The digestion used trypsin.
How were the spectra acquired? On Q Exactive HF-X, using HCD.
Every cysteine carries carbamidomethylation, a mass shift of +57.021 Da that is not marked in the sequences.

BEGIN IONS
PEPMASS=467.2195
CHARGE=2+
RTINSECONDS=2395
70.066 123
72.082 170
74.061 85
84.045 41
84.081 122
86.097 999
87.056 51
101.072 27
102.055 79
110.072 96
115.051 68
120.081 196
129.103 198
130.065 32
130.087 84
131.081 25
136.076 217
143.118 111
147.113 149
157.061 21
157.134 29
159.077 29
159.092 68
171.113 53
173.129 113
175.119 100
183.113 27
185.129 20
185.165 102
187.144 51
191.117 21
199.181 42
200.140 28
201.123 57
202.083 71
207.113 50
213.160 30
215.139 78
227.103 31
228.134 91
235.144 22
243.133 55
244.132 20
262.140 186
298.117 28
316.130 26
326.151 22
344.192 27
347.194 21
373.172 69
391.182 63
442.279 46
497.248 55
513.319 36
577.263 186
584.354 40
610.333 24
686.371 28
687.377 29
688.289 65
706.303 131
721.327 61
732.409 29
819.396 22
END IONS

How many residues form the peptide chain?
Length: 8 residues.

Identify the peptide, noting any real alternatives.
GGLEWEDK (prob. 99%)

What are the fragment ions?
84.045 E-H2O immonium | 84.081 K-NH3 immonium | 86.097 L/I immonium | 87.056 a2+ | 102.055 E immonium | 115.051 b2+ | 129.103 y1-H2O+ | 130.087 y1-NH3+ | 143.118 GL-CO internal | 147.113 y1+ | 159.092 W immonium | 171.113 GL internal | 200.140 a3+ | 215.139 LE-CO internal | 228.134 b3+ | 243.133 LE internal | 244.132 y2-H2O+ | 262.140 y2+ | 298.117 EW-H2O internal | 316.130 EW internal | 373.172 y3-H2O+ | 391.182 y3+ | 577.263 y4+ | 688.289 y5-H2O+ | 706.303 y5+ | 819.396 y6+

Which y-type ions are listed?
y1, y2, y3, y4, y5 and y6.